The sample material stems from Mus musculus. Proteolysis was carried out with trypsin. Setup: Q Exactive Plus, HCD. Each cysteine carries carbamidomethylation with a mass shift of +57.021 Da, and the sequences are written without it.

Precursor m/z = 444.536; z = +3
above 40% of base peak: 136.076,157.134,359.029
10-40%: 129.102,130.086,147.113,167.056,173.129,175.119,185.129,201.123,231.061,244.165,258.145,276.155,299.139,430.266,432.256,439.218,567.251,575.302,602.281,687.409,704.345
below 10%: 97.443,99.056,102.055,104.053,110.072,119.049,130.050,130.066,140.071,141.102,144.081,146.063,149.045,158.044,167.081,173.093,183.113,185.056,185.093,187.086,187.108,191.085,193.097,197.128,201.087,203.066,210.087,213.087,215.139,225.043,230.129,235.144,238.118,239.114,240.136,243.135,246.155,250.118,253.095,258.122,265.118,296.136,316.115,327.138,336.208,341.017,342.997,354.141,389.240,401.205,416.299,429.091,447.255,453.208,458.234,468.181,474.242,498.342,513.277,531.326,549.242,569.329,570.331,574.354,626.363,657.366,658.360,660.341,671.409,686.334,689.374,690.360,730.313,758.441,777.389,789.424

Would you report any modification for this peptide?
Negative.

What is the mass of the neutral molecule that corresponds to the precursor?
In daltons, 1330.586, from (m/z − 1.00728) × 3.

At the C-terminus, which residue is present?
K (lysine).

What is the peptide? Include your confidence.
1) THDVGGYYYEK | high

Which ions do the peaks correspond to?
147.113 y1
276.155 y2
439.218 y3
602.281 y4
239.114 b2
354.141 b3
453.208 b4
567.251 b6
730.313 b7
129.102 y1-H2O
130.086 y1-NH3
258.145 y2-H2O
130.066 y2-NH3++
549.242 b6-H2O
102.055 immonium E
110.072 immonium H
136.076 immonium Y

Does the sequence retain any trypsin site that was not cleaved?
No, none.

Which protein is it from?
Microtubule-associated protein 1B (Map1b, P14873), residues 1894 to 1904.